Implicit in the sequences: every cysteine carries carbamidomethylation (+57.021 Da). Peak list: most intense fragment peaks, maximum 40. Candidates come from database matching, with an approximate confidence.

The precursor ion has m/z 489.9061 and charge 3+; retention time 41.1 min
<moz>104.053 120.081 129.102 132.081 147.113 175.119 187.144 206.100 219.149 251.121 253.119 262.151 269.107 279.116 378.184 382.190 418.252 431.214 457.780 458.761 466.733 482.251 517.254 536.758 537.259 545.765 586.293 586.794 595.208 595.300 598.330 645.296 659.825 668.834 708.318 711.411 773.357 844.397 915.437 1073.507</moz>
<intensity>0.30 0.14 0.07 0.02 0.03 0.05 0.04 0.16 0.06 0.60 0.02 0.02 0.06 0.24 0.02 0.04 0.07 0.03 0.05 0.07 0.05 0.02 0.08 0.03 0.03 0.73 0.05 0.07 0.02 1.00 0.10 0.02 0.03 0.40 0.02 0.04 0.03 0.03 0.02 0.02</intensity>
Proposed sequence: MFVGTAAQEDRSR 0.99
Modifications: none
Formula: C60H98N20O21S
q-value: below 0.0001
From protein: Phosphoserine aminotransferase (serC, A0A139L7C4)
Observed mass: 1466.696 Da
Marked peaks: 104.053 (imm. M), 120.081 (imm. F), 175.119 (y1), 251.121 (a2), 262.151 (y2), 279.116 (b2), 378.184 (b3), 418.252 (y3), 431.214 (y7(2+)), 466.733 (y8(2+)), 517.254 (y9(2+)), 536.758 (y10-H2O(2+)), 537.259 (y10-H2O(2+) 13C), 545.765 (y10(2+)), 586.293 (y11-H2O(2+)), 586.794 (y11-H2O(2+) 13C), 595.300 (y11(2+)), 645.296 (y5-NH3), 659.825 (y12-H2O(2+)), 668.834 (y12(2+)), 773.357 (y6-NH3), 844.397 (y7-NH3), 915.437 (y8-NH3), 1073.507 (y10-NH3)

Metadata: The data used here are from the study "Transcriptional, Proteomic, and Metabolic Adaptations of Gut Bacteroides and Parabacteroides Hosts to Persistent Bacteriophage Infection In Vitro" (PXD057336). Cleavage enzyme: trypsin. MS/MS on Orbitrap Exploris 480, fragmentation by HCD.